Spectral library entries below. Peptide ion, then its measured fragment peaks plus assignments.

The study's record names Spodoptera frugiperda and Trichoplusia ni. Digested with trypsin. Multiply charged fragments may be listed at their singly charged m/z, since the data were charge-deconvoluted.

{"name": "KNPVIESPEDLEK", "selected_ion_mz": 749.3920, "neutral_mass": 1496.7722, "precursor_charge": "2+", "data": [[129.1025, 443, "y1-H2O"], [136.0755, 128], [147.1126, 54, "y1"], [147.3881, 46], [147.4104, 119], [147.4209, 36], [169.0973, 38], [169.1339, 44], [175.1187, 114], [178.2395, 41], [178.2477, 28], [197.1281, 60], [198.1261, 27], [209.0933, 48], [218.1501, 35], [221.7480, 29], [224.8416, 26], [226.1193, 143, "b2-NH3"], [243.1450, 117, "b2"], [245.0767, 35], [258.1454, 41, "y2-H2O"], [266.1514, 41], [279.0992, 51], [311.1714, 54, "NPV internal"], [312.1776, 148], [346.2086, 59], [389.2410, 51, "y3"], [399.1938, 35], [411.2499, 140], [422.2427, 45, "b4-NH3"], [439.2624, 42, "b4"], [491.2593, 35], [508.2789, 45], [519.1736, 63], [628.3383, 38], [629.3232, 35], [633.3247, 45], [708.4163, 176], [730.3618, 201, "y6"], [731.3765, 125], [732.3611, 54], [734.3660, 107], [765.4429, 245], [768.4316, 41, "b7"], [817.3996, 260, "y7"], [833.4368, 127], [846.2601, 34], [852.4745, 255], [946.4352, 216, "y8"], [962.4753, 218], [963.4953, 143], [981.5293, 41], [1059.5262, 385, "y9"], [1075.5647, 151], [1096.5503, 52], [1146.6027, 107], [1158.5839, 67, "y10"], [1189.0646, 34], [1228.4194, 38], [1243.6633, 254], [1244.6428, 197], [1255.6464, 999, "y11"], [1340.7108, 919], [1497.7738, 955, "precursor"]]}
Posterior probability: 99%

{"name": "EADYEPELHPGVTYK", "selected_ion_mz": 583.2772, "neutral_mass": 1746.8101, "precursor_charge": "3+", "data": [[120.0807, 46], [129.1024, 63, "y1-H2O"], [130.0865, 50, "y1-NH3"], [136.0759, 579, "Y immonium"], [137.2155, 25], [147.1124, 131, "y1"], [155.0815, 158, "PG internal"], [173.0923, 153, "a2"], [178.2362, 97], [183.0764, 133, "b2-H2O"], [198.2731, 31], [199.1078, 38, "EP-CO internal"], [201.0876, 30, "b2"], [227.1031, 124, "EP internal"], [251.1030, 268, "DY-CO internal"], [257.7748, 34], [279.0984, 118, "DY internal"], [293.1133, 61, "YE internal"], [298.1040, 41, "b3-H2O"], [310.1764, 37, "y2"], [351.2951, 33], [405.6831, 35], [433.1707, 59], [449.2470, 59, "y8-NH3^2+"], [462.2737, 52], [477.2467, 63, "PELH internal"], [567.3159, 36, "y5"], [574.3093, 86], [588.2806, 43], [626.3190, 301, "y11-H2O^2+"], [660.3730, 62], [664.3646, 676, "y6"], [690.3138, 35], [801.4244, 129, "y7"], [914.5056, 65, "y8"], [1140.6090, 999, "y10"], [1140.6180, 238], [1224.6161, 41]]}
Posterior probability: 99%

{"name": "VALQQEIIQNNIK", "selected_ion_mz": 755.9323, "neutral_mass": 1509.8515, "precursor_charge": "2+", "data": [[129.1026, 122, "y1-H2O"], [136.0756, 80], [136.6863, 77], [147.1120, 106, "y1"], [153.8631, 84], [155.9555, 76], [169.1333, 189], [171.1129, 212, "b2"], [233.1312, 999], [242.1498, 404, "LQ internal"], [261.1270, 103], [284.1981, 104, "b3"], [295.8133, 102], [326.9394, 104], [374.2424, 110, "y3"], [444.0096, 122], [488.2874, 330, "y4"], [599.3129, 100, "y5-NH3"], [605.8423, 162], [616.3366, 360, "y5"], [712.3951, 153, "y6-NH3"], [729.4292, 564, "y6"], [842.5062, 183, "y7"], [971.5497, 572, "y8"], [1099.6113, 901, "y9"], [1185.5029, 199], [1210.6353, 165, "y10-NH3"], [1250.5151, 147]]}
Posterior probability: 99%

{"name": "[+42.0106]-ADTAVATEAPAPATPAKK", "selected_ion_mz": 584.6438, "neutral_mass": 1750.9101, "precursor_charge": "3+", "data": [[129.1027, 14, "y1-H2O"], [141.1026, 23, "AP-CO internal"], [143.1182, 16, "AV-CO internal"], [145.0975, 18, "TA-CO internal"], [147.1132, 14, "y1"], [155.0819, 20, "TA-H2O internal"], [169.0975, 49, "AP internal"], [171.0770, 16], [171.1131, 30, "AV internal"], [173.0924, 46, "TA internal"], [189.0874, 50], [199.0717, 54], [229.0822, 64, "b2"], [231.0979, 47, "TE internal"], [270.1086, 39, "DTA-H2O internal"], [270.1446, 18, "PAT internal"], [272.1607, 24, "TAV internal"], [284.1246, 90], [286.1037, 38], [288.1190, 22, "DTA internal"], [297.1925, 31, "PAK internal"], [302.1349, 129, "a3"], [312.1193, 274, "b3-H2O"], [330.1299, 97, "b3"], [355.1602, 48], [373.1707, 70, "a4"], [383.1552, 262, "b4-H2O"], [401.1646, 134, "b4"], [438.2371, 24, "PAPAT internal"], [443.2986, 145, "y4"], [454.2309, 45], [472.2410, 35, "a5"], [482.2255, 46, "b5-H2O"], [500.2372, 49, "b5"], [525.2654, 14], [544.3481, 40, "y5"], [553.2640, 31, "b6-H2O"], [566.3310, 25, "PATPAK internal"], [615.3843, 22, "y6"], [636.3007, 18], [694.4246, 37, "y7-H2O"], [711.9027, 41, "y15^2+"], [712.4360, 523, "y7"], [734.4185, 25], [741.3404, 14], [752.4285, 16], [765.3416, 22], [783.3455, 16], [783.4825, 71], [854.3922, 26, "b9-H2O"], [862.5150, 29, "y9-H2O"], [880.5263, 999, "y9"], [951.5637, 263, "y10"], [1062.5906, 16, "y11-H2O"], [1062.6013, 20], [1080.6049, 95, "y11"], [1181.6552, 135, "y12"], [1234.6818, 35, "y13-H2O"], [1252.6909, 178, "y13"], [1333.7513, 33, "y14-H2O"], [1351.7599, 101, "y14"], [1404.7822, 14, "y15-H2O"], [1523.8461, 22, "y16"], [1638.8765, 24, "y17"]]}
Posterior probability: 99%

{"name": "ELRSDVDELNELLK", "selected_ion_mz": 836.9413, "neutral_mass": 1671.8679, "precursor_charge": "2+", "data": [[124.4787, 19], [125.2488, 24], [129.1024, 48, "y1-H2O"], [130.0865, 30, "y1-NH3"], [147.1129, 104, "y1"], [147.4143, 37], [215.1395, 25, "a2"], [220.2788, 25], [244.0929, 39, "NE internal"], [251.5409, 27], [260.1967, 114, "y2"], [373.2832, 41, "y3"], [443.0869, 24], [650.8044, 116, "b11^2+"], [700.3567, 41, "b6"], [815.3936, 41, "b7"], [828.4344, 45, "precursor-NH3^2+"], [944.4258, 195, "b8"], [945.4441, 38], [1057.5105, 161, "b9"], [1171.5636, 168, "b10"], [1272.6102, 40, "a11"], [1300.5958, 203, "b11"], [1413.6801, 155, "b12"], [1526.8022, 28, "y13-NH3"], [1672.8781, 999, "precursor"]]}
Posterior probability: 99%